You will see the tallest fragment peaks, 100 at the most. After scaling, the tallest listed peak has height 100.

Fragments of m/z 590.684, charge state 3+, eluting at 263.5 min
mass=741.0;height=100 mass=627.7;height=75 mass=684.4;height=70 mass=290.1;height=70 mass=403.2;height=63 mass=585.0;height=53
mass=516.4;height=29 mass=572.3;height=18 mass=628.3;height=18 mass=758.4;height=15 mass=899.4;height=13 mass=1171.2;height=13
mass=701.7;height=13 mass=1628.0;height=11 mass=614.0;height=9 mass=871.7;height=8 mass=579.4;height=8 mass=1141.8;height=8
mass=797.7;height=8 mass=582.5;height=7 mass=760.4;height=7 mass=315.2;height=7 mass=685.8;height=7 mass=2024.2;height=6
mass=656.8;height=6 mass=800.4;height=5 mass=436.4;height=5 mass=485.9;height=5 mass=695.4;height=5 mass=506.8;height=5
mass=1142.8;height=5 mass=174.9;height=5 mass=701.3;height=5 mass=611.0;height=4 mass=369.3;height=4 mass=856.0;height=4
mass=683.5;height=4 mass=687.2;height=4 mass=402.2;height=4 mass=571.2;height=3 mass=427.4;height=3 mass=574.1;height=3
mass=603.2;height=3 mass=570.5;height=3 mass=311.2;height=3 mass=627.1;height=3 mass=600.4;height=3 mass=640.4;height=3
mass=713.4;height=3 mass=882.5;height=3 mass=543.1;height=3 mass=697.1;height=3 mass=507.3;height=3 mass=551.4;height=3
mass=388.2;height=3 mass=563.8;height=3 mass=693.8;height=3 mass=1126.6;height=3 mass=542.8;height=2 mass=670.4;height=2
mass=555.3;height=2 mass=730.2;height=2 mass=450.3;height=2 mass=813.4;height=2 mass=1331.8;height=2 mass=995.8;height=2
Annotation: 290.1: y3 | 403.2: y4 | 516.4: y5 | 1141.8: b11 | 571.2: b11^2 | 627.7: b12^2 | 684.4: b13^2 | 741.0: b14^2 | 600.4: b6-H2O | 585.0: precursor-H2O^3 | 1142.8: b11+i
Proposed sequence: M[Oxidation]KPTSGPSLLLLLLASL
Confidence in the match: 0.70
Other contenders: MKP[Oxidation]TSGPSLLLLLLASL 0.10; MKPTSGP[Oxidation]SLLLLLLASL 0.10
Localization is not certain.
Observed mass: 1769.030 Da

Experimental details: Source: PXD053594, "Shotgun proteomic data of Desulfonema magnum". The sample analysed here came from Desulfonema magnum str. Montpellier. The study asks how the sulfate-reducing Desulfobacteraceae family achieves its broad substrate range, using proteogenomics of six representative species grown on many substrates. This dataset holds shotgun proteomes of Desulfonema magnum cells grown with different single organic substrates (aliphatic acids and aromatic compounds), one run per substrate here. Sample conditions: material: cells; medium: succinate; extract: whole-cell lysate, in-solution tryptic digest (shotgun). Digestion enzyme: trypsin. Which instrument? Bruker Daltonics amaZon series. MS2 resolution: low (0.5 m/z tolerance).